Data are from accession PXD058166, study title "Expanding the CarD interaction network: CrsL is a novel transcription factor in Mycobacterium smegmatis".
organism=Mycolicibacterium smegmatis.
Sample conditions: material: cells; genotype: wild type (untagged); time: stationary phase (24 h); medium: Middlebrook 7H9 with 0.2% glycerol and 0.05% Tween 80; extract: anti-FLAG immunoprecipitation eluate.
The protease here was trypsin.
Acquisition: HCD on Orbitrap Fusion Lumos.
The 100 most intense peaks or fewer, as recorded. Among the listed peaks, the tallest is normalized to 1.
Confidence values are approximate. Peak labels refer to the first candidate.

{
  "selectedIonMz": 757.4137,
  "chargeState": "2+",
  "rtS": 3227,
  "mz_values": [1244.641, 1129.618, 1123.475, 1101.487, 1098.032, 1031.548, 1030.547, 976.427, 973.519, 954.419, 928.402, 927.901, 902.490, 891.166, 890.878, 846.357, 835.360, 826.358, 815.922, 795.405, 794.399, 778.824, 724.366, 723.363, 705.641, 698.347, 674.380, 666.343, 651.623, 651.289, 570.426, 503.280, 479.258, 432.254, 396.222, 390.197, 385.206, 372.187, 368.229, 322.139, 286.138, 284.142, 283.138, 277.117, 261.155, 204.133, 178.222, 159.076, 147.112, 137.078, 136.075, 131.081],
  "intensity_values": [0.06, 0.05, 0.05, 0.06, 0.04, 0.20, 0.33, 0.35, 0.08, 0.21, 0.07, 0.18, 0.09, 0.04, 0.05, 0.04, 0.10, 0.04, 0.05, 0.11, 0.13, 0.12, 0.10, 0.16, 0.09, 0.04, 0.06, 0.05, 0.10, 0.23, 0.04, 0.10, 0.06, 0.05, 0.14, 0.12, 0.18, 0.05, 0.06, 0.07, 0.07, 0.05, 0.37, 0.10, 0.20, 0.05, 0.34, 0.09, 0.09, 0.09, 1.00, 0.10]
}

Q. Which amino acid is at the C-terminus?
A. Arginine [R].

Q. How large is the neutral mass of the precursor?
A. The calculation (m/z − 1.00728) × 2 returns 1512.813 Da.

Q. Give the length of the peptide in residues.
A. 15 amino acid residues.

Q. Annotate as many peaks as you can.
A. 432.254 is y4, 674.380 is y6, 902.490 is y8, 973.519 is y9, 1030.547 is y10, 1129.618 is y11, 1244.641 is y12, 385.206 is b4, 723.363 is b8-H2O, 724.366 is b8-H2O isotope, 1031.548 is y10 isotope

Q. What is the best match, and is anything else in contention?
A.
- VGIDVGAEVLEVSAR (high)
Further peaks fit a co-eluting peptide: SAYPGQITSNM(+15.99)FC(+57.02)AGYLEGGK, 3+, precursor 756.34. Ions: 147.112 is y1, 159.076 is b2, 204.133 is y2, 261.155 is y3, 322.139 is b3, 390.197 is y4, 503.280 is y5, 666.343 is y6, 794.399 is y8